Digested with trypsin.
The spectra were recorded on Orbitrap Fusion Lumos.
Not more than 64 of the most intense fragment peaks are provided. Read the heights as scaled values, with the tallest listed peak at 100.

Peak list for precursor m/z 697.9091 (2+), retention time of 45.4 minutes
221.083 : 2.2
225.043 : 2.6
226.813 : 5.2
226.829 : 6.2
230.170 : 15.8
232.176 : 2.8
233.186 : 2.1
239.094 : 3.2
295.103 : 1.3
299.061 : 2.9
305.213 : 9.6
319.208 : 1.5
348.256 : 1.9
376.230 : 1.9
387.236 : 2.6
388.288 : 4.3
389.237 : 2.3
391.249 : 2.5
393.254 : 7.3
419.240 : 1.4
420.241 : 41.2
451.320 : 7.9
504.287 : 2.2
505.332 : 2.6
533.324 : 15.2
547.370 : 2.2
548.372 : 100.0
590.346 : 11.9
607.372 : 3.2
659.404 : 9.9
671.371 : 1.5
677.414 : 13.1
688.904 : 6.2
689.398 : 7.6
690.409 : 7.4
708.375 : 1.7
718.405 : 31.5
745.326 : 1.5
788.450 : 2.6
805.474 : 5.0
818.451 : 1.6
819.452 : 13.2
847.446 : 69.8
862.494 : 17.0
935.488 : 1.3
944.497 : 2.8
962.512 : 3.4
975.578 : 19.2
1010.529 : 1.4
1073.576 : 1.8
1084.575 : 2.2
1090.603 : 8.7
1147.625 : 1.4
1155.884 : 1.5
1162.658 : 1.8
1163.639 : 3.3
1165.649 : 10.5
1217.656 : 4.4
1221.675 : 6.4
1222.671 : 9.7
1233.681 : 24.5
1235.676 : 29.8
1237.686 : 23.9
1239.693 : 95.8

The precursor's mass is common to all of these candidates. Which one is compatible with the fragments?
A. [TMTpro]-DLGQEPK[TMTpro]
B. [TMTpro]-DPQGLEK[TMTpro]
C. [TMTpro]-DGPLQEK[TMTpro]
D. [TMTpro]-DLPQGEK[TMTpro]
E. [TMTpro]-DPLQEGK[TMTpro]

Candidate A, [TMTpro]-DLGQEPK[TMTpro]. Count the b and y ions that match: 12 for A, 4 for B, 4 for C, 6 for D and 4 for E.

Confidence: 99%
Fragment matches:
mz,ion
451.320,y1
548.372,y2
677.414,y3
805.474,y4
862.494,y5
975.578,y6
420.241,b1
533.324,b2
590.346,b3
718.405,b4
847.446,b5
944.497,b6
659.404,y3-H2O
788.450,y4-NH3
505.332,a2
690.409,a4
819.452,a5
688.904,prec-H2O(2+)
689.398,prec-NH3(2+)
305.213,cleaved tag